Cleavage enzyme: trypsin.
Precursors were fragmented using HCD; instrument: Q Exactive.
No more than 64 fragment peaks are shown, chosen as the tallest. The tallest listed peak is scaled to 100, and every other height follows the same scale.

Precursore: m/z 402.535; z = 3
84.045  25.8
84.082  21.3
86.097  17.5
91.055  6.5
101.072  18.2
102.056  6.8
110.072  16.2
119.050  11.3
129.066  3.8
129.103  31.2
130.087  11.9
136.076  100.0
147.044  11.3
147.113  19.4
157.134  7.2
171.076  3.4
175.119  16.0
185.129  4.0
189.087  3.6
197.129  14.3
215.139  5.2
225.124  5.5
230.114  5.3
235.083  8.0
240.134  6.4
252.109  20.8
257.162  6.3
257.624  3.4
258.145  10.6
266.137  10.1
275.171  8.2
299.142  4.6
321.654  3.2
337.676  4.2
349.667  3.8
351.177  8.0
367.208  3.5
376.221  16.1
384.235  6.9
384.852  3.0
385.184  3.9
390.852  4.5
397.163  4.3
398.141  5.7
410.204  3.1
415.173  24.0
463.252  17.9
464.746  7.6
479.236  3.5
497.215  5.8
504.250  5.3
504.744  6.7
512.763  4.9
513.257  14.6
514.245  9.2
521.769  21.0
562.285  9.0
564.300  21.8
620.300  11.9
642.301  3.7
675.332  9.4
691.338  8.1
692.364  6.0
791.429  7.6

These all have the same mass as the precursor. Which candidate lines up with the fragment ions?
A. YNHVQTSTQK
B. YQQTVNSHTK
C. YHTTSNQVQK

Candidate A.

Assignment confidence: firm
Assignments: 136.08 imm. Y; 129.10 y1-H2O; 84.05 imm. Q-NH3; 415.17 b3; 564.30 y5; 84.08 imm. K-NH3; 521.77 y9++; 252.11 int. NH; 147.11 y1; 101.07 imm. Q; 463.25 y4; 110.07 imm. H; 376.22 y3; 513.26 y9-NH3++; 130.09 y1-NH3; 258.15 y2-NH3; 675.33 y6-NH3; 514.25 b4; 275.17 y2; 351.18 int. NHV; 464.75 y8++; 791.43 y7; 257.16 y2-H2O; 692.36 y6; 497.22 b4-NH3; 230.11 int. QT; 512.76 y9-H2O++; 397.16 b3-H2O; 337.68 y6-H2O++; 642.30 b5; 189.09 int. TS; 479.24 int. NHVQ; 171.08 int. TS-H2O; 257.62 b4++; 321.65 b5++